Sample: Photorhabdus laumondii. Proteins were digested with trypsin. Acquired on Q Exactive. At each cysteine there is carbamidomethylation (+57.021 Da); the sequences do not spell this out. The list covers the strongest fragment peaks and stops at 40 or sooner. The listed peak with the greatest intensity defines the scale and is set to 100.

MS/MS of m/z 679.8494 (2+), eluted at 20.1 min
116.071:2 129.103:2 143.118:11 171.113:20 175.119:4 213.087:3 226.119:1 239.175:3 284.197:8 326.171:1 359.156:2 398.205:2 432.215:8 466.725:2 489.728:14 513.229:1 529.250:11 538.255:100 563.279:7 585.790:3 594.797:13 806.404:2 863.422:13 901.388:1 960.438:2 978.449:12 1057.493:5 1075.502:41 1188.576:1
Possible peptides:
- GILPDGKDTSAER (almost certain, 99%)
Chemical formula: C56H95N17O22 | Monoisotopic mass: 1357.6838 Da | Mass error: +0.4 ppm | Explained intensity: 95% | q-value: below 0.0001
Annotated peaks:
116.071 2 unassigned
129.103 2 unassigned
143.118 11 a2
171.113 20 b2
175.119 4 y1
213.087 3 internal-PD
226.119 1 unassigned
239.175 3 unassigned
284.197 8 b3
326.171 1 internal-LPD
359.156 2 unassigned
398.205 2 internal-PDGK
432.215 8 y8²⁺
466.725 2 unassigned
489.728 14 y9²⁺
513.229 1 internal-PDGKD
529.250 11 y10-H2O²⁺
538.255 100 y10²⁺
563.279 7 y5
585.790 3 y11-H2O²⁺
594.797 13 y11²⁺
806.404 2 y7
863.422 13 y8
901.388 1 unassigned
960.438 2 y9-H2O
978.449 12 y9
1057.493 5 y10-H2O
1075.502 41 y10
1188.576 1 y11